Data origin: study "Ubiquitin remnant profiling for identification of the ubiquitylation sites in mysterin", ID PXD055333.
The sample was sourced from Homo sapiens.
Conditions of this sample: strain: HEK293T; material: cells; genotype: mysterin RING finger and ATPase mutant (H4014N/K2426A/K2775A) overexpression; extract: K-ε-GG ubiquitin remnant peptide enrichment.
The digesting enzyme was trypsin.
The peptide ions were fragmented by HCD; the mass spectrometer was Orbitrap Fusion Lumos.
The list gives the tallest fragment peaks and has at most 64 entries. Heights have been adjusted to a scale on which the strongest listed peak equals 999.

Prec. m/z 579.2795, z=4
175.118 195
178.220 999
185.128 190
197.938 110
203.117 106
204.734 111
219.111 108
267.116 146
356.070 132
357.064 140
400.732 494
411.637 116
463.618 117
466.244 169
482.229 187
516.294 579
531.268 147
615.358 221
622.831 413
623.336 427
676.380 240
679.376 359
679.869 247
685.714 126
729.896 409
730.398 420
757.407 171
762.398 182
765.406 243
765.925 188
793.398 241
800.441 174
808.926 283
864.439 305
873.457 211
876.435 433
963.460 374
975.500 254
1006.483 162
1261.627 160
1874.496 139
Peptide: QC(+57.02)MMFSATLSK(+114.04)DIRPVC(+57.02)R [0.90]
Formula: C95H160N30O29S4
Calculated monoisotopic mass: 2313.0850 Da
Intensity explained: 36%
Bond coverage: 8 of 17
Organism: Homo sapiens
Peaks accounted for:
175.118	y1
400.732	y6++
531.268	y4
622.831	y9++
623.336	y9++ isotope
679.376	y10++
729.896	y11++
730.398	y11++ isotope
765.406	y12++
800.441	y6
808.926	y13++
873.457	y14-H2O++